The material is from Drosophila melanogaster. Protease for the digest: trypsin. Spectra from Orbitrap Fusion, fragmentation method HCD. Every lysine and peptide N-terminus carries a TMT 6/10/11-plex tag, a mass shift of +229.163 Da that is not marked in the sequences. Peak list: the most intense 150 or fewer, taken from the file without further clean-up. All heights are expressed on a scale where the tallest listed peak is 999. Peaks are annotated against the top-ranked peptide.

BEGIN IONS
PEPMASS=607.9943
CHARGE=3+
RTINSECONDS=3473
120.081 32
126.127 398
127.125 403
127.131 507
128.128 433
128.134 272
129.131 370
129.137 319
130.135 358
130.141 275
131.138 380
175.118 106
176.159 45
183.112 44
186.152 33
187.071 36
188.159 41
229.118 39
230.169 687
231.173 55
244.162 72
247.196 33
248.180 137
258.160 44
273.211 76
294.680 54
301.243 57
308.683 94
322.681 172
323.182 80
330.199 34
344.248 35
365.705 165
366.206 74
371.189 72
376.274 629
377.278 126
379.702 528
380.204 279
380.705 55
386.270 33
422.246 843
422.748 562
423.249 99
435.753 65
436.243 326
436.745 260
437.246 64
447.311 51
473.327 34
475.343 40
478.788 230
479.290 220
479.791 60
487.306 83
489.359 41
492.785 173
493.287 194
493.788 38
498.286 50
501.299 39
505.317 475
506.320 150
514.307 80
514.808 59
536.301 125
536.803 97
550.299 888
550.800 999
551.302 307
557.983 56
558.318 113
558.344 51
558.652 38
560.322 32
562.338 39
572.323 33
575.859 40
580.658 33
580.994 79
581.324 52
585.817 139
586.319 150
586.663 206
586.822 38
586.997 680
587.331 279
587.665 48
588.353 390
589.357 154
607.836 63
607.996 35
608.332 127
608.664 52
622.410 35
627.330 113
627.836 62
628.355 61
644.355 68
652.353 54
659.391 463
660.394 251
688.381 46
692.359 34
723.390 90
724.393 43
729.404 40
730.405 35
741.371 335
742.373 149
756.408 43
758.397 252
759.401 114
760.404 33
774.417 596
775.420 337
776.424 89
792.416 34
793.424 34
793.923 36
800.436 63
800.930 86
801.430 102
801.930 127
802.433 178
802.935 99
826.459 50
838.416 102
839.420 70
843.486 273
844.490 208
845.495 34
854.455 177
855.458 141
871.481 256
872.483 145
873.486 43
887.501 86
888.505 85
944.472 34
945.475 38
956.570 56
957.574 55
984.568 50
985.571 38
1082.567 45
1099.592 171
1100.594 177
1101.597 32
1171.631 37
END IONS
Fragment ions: {"376.274": "y(1) +K", "505.317": "y(2) +E", "652.353": "y(3) +M(ox)", "723.390": "y(4) +A", "838.416": "y(5) +D", "386.270": "b(1) +R", "258.160": "b(2)++ +E", "644.355": "b(3) +E", "322.681": "b(3)++", "758.397": "b(4) +N", "379.702": "b(4)++", "871.481": "b(5) +L", "436.243": "b(5)++", "984.568": "b(6) +I", "492.785": "b(6)++", "1099.592": "b(7) +D", "550.299": "b(7)++", "585.817": "b(8)++ +A", "487.306": "y(2)-H2O", "588.353": "y(3)-CH4SO", "659.391": "y(4)-CH4SO", "774.417": "y(5)-CH4SO", "887.501": "y(6)-CH4SO", "498.286": "b(2)-NH3", "627.330": "b(3)-NH3", "741.371": "b(4)-NH3", "371.189": "b(4)-NH3++", "854.455": "b(5)-NH3", "1082.567": "b(7)-NH3", "730.405": "a(4)", "843.486": "a(5)", "956.570": "a(6)", "586.663": "precursor-CH4SO+++", "607.996": "precursor+++", "230.169": "tag ion", "126.127": "reporter", "127.125": "reporter", "127.131": "reporter", "128.128": "reporter", "128.134": "reporter", "129.131": "reporter", "129.137": "reporter", "130.135": "reporter", "130.141": "reporter", "131.138": "reporter", "231.173": "tag ion 13C", "323.182": "b(3)++ 13C", "377.278": "y(1) 13C", "380.204": "b(4)++ 13C", "380.705": "b(4)++ 13C2", "436.745": "b(5)++ 13C", "437.246": "b(5)++ 13C2", "493.287": "b(6)++ 13C", "493.788": "b(6)++ 13C2", "506.320": "y(2) 13C", "550.800": "b(7)++ 13C", "551.302": "b(7)++ 13C2", "586.319": "b(8)++ 13C", "586.822": "b(8)++ 13C2", "589.357": "y(3)-CH4SO 13C", "660.394": "y(4)-CH4SO 13C", "724.393": "y(4) 13C", "742.373": "b(4)-NH3 13C", "759.401": "b(4) 13C", "760.404": "b(4) 13C2", "775.420": "y(5)-CH4SO 13C", "776.424": "y(5)-CH4SO 13C2", "839.420": "y(5) 13C", "844.490": "a(5) 13C", "845.495": "a(5) 13C2", "855.458": "b(5)-NH3 13C", "872.483": "b(5) 13C", "873.486": "b(5) 13C2", "888.505": "y(6)-CH4SO 13C", "957.574": "a(6) 13C", "985.571": "b(6) 13C", "1100.594": "b(7) 13C", "1101.597": "b(7) 13C2"}
Top candidate: REENLIDAM(ox)EK
Confidence: very strong
Chemical formula: C71[13C]8H134N18[15N]2O26S
Matched intensity: 71%
Bonds covered: 10 of 10
Organism: Drosophila melanogaster
Order not fixed by the main ion series: none